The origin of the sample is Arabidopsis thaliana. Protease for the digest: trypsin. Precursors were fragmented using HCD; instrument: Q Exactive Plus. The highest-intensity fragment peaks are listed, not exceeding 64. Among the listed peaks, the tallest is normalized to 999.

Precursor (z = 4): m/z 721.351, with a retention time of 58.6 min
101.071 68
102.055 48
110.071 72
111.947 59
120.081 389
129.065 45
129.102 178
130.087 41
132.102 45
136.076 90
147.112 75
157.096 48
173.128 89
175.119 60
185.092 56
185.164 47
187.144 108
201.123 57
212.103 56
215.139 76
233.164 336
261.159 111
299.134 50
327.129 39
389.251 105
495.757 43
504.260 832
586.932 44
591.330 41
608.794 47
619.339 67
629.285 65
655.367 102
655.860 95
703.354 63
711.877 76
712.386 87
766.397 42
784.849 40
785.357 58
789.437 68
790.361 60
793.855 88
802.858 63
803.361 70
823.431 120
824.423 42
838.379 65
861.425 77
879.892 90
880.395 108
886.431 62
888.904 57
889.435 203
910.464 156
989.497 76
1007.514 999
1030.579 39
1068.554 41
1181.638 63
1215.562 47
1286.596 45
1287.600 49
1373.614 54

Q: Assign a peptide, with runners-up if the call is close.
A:
1. FLDEERVPNDASSSGATVPSGFTEK(gg)K | 99%

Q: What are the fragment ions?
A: int(GA-CO) (101.071), imm. E (102.055), imm. F (120.081), int(GA) (129.065), y1-H2O+ (129.102), y1-NH3+ (130.087), y1+ (147.112), int(PS-CO) (157.096), int(TV-CO) (173.128), int(PS) (185.092), int(TV) (201.123), int(PN) (212.103), a2+ (233.164), b2+ (261.159), int(PND) (327.129), y2+ (389.251), y8++ (504.260), y4+ (619.339), y13-NH3++ (703.354), y5+ (766.397), b6+ (790.361), b15-H2O++ (793.855), b15++ (802.858), b15++ iso1 (803.361), y6+ (823.431), b16++ (838.379), b17-H2O++ (879.892), b17-NH3++ (880.395), b17++ (888.904), b7+ (889.435), y7+ (910.464), y8-H2O+ (989.497), y8+ (1007.514), b10+ (1215.562), b11+ (1286.596), b11+ iso1 (1287.600), b12+ (1373.614)